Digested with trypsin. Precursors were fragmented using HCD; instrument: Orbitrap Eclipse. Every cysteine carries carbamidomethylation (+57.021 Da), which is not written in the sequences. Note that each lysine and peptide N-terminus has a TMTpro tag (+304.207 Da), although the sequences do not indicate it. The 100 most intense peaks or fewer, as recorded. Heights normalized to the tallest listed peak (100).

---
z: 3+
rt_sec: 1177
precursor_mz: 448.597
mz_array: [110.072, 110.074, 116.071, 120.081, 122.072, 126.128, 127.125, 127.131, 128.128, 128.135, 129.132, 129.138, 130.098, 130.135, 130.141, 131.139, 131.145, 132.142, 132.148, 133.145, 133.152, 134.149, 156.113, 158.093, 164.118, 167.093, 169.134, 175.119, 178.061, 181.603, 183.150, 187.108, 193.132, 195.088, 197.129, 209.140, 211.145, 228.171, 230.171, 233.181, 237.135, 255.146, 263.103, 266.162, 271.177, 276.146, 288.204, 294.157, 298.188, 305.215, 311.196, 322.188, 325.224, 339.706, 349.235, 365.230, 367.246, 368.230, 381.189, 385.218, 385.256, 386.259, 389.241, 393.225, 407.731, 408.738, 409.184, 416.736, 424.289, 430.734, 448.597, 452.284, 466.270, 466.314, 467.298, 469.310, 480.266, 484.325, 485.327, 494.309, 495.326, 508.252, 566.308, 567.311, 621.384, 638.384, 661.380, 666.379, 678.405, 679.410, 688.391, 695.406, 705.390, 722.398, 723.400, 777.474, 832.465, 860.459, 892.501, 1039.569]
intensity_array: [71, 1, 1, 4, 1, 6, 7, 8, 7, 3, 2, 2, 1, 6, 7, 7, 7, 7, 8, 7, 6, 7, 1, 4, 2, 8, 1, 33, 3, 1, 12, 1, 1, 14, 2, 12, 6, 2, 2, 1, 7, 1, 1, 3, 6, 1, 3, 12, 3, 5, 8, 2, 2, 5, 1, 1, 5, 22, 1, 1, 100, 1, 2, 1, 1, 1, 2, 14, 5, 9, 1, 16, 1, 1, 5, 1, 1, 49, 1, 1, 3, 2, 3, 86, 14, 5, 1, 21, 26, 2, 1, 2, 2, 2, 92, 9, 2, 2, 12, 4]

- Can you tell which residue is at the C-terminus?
  That is arginine (R).

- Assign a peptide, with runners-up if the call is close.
  FDVGHVPIR (prob. 0.99)

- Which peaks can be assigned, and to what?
  385.256  y3
723.400  b4
567.311  b2
110.072  immonium H
484.325  y4
175.119  y1
678.405  y6
368.230  y3-NH3
666.379  b3
452.284  b1
621.384  y5
195.088  GH internal
183.150  PI-CO internal
209.140  HV-CO internal
892.501  y8
294.157  VGH internal
430.734  b5²⁺
777.474  y7
127.131  reporter ion
167.093  GH-CO internal
311.196  y5²⁺
132.148  reporter ion
131.145  reporter ion
133.145  reporter ion
130.141  reporter ion
134.149  reporter ion
127.125  reporter ion
131.139  reporter ion
128.128  reporter ion
132.142  reporter ion
237.135  HV internal
133.152  reporter ion
126.128  reporter ion
211.145  PI internal
130.135  reporter ion
271.177  y2-NH3
424.289  a1
339.706  y6²⁺
467.298  y4-NH3
367.246  y3-H2O
638.384  a3
305.215  whole tag
120.081  immonium F
158.093  y1-NH3
288.204  y2
128.135  reporter ion
129.138  reporter ion
679.410  y6 iso1
129.132  reporter ion
860.459  b5
409.184  DVGH internal
389.241  y7²⁺
832.465  a5
197.129  VP internal
695.406  a4
705.390  b4-H2O
466.314  y4-H2O
393.225  VGHV internal
386.259  y3 iso1
193.132  y3²⁺
480.266  b6²⁺
485.327  y4 iso1
448.597  precursor³⁺
661.380  y6-NH3
169.134  VP-CO internal

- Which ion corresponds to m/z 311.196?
  The peak at m/z 311.196 belongs to y5²⁺, i.e. the last 5 residues (HVPIR), charge 2+.

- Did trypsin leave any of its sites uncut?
  There are none.

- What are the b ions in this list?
  b1, b2, b3, b4, b5 and b6.